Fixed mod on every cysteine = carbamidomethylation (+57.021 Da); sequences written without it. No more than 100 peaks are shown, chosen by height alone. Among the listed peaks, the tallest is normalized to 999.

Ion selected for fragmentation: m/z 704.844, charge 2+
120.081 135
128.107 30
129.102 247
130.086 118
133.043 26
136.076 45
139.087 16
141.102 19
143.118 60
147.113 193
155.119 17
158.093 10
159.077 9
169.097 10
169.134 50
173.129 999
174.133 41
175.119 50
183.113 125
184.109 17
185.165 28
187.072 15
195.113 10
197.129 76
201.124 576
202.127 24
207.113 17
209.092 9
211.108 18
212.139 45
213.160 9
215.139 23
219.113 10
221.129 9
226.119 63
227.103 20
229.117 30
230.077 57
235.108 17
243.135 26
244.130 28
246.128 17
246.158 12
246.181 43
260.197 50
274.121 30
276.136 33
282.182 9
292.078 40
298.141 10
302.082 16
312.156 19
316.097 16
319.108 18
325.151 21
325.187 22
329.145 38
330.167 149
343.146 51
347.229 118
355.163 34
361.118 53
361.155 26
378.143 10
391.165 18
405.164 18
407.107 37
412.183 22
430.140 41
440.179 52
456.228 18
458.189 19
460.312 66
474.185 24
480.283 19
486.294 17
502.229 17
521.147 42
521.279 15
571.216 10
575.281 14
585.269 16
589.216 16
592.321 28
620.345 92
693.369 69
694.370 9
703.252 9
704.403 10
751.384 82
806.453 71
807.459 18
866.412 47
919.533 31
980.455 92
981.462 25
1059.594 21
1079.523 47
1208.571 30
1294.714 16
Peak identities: 129.10 -> y1-18; 130.09 -> y1-17; 133.04 -> immonium C(cam); 147.11 -> y1; 173.13 -> a2; 174.13 -> a2 iso1; 183.11 -> b2-18; 201.12 -> b2; 202.13 -> b2 iso1; 211.11 -> internal EV-18; 215.14 -> internal LE-28; 229.12 -> internal EV; 230.08 -> internal ND; 243.14 -> internal LE; 246.13 -> internal CL-28; 260.20 -> y2; 274.12 -> internal CL; 292.08 -> internal MC; 312.16 -> b3-18; 329.15 -> internal VND; 330.17 -> b3; 343.15 -> internal CLS-18; 347.23 -> y3; 361.12 -> internal NDM; 361.16 -> internal CLS; 405.16 -> internal MCL; 407.11 -> internal DMC; 458.19 -> internal EVND; 460.31 -> y4; 521.15 -> internal NDMC; 620.35 -> y5; 751.38 -> y6; 866.41 -> y7; 980.46 -> y8; 981.46 -> y8 iso1; 1079.52 -> y9; 1208.57 -> y10
Top hit: SLEVNDMCLSIK, probability 99%
Modifications: only the fixed ones
Monoisotopic mass: 1407.6738 Da
Explained intensity: 69%
Cleavages seen: 10 of 11
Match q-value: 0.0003
Protein: phosphoenolpyruvate mutase (TDE_1413, Q73MU4)
Residues: 412-423
Neutral mass: 1407.673 Da

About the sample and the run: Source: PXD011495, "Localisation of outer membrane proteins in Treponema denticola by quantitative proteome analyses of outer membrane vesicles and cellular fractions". Sampled organism(s): Treponema denticola ATCC 35405. Experimental condition: strain: ATCC 35405. The digesting enzyme was trypsin. Data were collected with HCD fragmentation on Q Exactive.